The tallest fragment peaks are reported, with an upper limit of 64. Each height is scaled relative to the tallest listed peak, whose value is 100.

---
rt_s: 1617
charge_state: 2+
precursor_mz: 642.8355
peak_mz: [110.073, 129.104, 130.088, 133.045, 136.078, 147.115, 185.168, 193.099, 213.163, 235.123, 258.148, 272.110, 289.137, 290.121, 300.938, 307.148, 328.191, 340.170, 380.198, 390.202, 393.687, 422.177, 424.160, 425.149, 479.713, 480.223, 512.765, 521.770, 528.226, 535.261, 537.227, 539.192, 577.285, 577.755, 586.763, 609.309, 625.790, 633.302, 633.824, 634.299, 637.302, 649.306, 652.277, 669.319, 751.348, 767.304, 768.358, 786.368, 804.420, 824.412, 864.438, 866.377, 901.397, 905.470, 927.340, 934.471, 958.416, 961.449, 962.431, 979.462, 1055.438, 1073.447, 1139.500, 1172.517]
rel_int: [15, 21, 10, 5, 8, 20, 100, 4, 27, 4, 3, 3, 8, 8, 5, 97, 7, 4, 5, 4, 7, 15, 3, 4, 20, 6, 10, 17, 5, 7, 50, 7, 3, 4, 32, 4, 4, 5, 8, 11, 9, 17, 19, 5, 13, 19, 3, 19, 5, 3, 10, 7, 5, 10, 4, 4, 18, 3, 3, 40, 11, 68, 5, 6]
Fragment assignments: 110.07: imm(H); 129.10: y(1)-18; 130.09: y(1)-17; 147.12: y(1); 258.15: y(2)-18; 380.20: b(3); 390.20: y(3); 512.77: y(9)-18^2; 521.77: y(9)^2; 577.29: y(10)-18^2; 633.82: precursor-18^2; 804.42: y(7); 905.47: y(8)
Proposed sequence: LEHTSVEVNEK
Probability correct: 0.90
Modifications: none
Calculated mass: 1283.6357 Da
Precursor mass error: +16.1 ppm
Intensity explained: 15%
Bond coverage: 5 of 10
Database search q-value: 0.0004
Source protein: Glutathione reductase (CKN69_06045, A0A7Z8G5L4)
Position in protein: 272-282
Organism: Carnobacterium divergens
Neutral mass: 1283.656 Da
Residues the ladder does not order: L1-E2, S5-V8, N9-E10
Probably co-isolated: LVDGDHNIDC[+57.0215]K, 2+, precursor 643.31. Ions: 213.16: b(2); 307.15: y(2); 328.19: b(3); 422.18: y(3); 535.26: y(4); 637.30: b(6); 649.31: y(5); 751.35: b(7); 786.37: y(6); 864.44: b(8); 901.40: y(7); 958.42: y(8); 979.46: b(9); 1073.45: y(9); 1139.50: b(10); 1172.52: y(10)

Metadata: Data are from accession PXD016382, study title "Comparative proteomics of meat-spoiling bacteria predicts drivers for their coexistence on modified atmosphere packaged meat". Sample details: material: bacterial cells; medium: meat simulation medium; time: exponential growth phase. Proteins were cut into peptides with trypsin. Fragmentation was carried out by HCD, with Q Exactive HF-X as the instrument.